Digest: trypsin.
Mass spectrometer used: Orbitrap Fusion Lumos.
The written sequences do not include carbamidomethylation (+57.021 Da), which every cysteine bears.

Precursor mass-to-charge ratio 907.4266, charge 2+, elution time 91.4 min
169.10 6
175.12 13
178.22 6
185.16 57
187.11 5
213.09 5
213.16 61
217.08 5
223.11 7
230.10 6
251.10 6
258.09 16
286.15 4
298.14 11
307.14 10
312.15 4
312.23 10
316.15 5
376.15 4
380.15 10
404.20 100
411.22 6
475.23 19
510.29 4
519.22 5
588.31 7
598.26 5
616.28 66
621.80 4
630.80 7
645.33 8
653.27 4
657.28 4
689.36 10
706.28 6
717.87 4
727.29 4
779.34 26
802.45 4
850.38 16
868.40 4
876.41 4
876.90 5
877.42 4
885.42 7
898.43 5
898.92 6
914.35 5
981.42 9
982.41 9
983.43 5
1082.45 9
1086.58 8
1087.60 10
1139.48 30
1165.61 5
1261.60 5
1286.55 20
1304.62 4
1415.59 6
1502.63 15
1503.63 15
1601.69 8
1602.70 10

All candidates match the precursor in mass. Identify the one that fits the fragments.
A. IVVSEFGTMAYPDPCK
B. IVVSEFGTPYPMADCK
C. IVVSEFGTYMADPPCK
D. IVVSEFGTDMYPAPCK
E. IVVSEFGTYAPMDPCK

It's A: IVVSEFGTMAYPDPCK. b and y ions matched: 15 for A, 10 for B, 12 for C, 12 for D and 12 for E.

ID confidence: 99%
Fragment matches: y3 at 404.20; y5 at 616.28; b2 at 213.16; a2 at 185.16; y10 at 1139.48; y6 at 779.34; y11 at 1286.55; internal PC at 258.09; y7 at 850.38; y13+i at 1503.63; y13 at 1502.63; internal VSE-H2O at 298.14; y14+i at 1602.70; y2 at 307.14; b3 at 312.23; y8 at 981.42; y9 at 1082.45; y14 at 1601.69; parent-H2O^2+i at 898.92; y12 at 1415.59; internal PC-CO at 230.10; internal VS-H2O at 169.10; internal VS at 187.11; y4 at 519.22; internal VSE at 316.15; internal PD at 213.09; parent-H2O^2 at 898.43; y5-H2O at 598.26; internal SE at 217.08; b5-H2O at 510.29